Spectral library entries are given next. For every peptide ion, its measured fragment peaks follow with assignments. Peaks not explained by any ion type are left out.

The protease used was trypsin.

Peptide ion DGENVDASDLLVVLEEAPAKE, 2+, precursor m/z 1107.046
(276.156 2150) [y(2)]
(297.192 3677) [PAK internal]
(302.098 2932) [b(3)]
(416.142 4091) [b(4)]
(444.246 10000) [y(4)]
(498.181 2150) [b(5)-NH3]
(644.322 2585) [y(6)]
(701.276 1819) [b(7)]
(773.366 4756) [y(7)]
(886.456 7259) [y(8)]
(985.522 8816) [y(9)]
(1084.588 5566) [y(10)]
(1111.486 1340) [b(11)-H2O]
(1197.670 4764) [y(11)]
(1310.761 1753) [y(12)]
(1425.784 2490) [y(13)]
(1512.816 5582) [y(14)]
(1583.843 2914) [y(15)]
(1698.878 5294) [y(16)]
Estimated confidence: near certain, 99%

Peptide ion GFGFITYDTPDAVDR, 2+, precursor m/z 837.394
(120.081 2611) [Imm-F]
(177.103 1651) [a(2)]
(205.097 1337) [b(2)]
(262.119 2724) [b(3)]
(381.193 2208) [a(4)]
(409.190 1104) [b(4)]
(460.254 1586) [y(4)]
(672.330 2682) [y(6)]
(773.375 5478) [y(7)]
(888.405 3995) [y(8)]
(1051.468 4089) [y(9)]
(1152.515 10000) [y(10)]
(1265.602 3488) [y(11)]
Estimated confidence: near certain, 99%

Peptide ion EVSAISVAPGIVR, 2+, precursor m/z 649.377
(201.123 2537) [a(2)]
(229.119 1100) [b(2)]
(298.140 1071) [b(3)-H2O]
(316.150 529) [b(3)]
(369.177 1731) [b(4)-H2O]
(387.188 730) [b(4)]
(541.347 2467) [y(5)]
(612.383 2859) [y(6)]
(798.484 10000) [y(8)]
(911.569 3535) [y(9)]
(1069.637 3088) [y(11)]
Estimated confidence: near certain, 99%